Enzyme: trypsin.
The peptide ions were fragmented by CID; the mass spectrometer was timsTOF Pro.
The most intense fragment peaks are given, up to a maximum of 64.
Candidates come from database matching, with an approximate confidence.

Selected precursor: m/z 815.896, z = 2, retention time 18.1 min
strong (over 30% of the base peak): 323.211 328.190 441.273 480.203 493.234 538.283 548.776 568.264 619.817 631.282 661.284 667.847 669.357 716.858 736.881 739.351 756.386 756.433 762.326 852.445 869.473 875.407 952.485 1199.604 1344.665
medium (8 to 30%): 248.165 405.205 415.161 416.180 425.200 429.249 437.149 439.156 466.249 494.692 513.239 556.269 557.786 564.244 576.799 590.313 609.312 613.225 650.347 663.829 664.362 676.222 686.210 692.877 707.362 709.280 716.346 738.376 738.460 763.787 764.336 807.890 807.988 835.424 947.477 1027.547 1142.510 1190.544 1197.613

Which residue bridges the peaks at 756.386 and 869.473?
Observed 113.087, residue mass 113.084, matched to leucine or isoleucine (L/I).

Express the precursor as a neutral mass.
With 1.00728 as the proton mass, (m/z − 1.00728) × 2 = 1629.777 Da.

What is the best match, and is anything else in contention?
1. IDVLNNSLTGSTFSY, probability 99%

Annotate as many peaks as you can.
* 328.190 = b3+
* 416.180 = y3+
* 441.273 = b4+
* 538.283 = b5-NH3+
* 661.284 = y6+
* 669.357 = b6+
* 738.376 = b7-H2O+
* 739.351 = b7-NH3+
* 756.386 = b7+
* 762.326 = y7+
* 852.445 = b8-NH3+
* 869.473 = b8+
* 875.407 = y8+
* 1027.547 = b10+
* 1190.544 = y11+
* 1197.613 = b12-H2O+
* 1344.665 = b13-H2O+

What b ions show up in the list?
b3, b4, b6, b7, b8 and b10.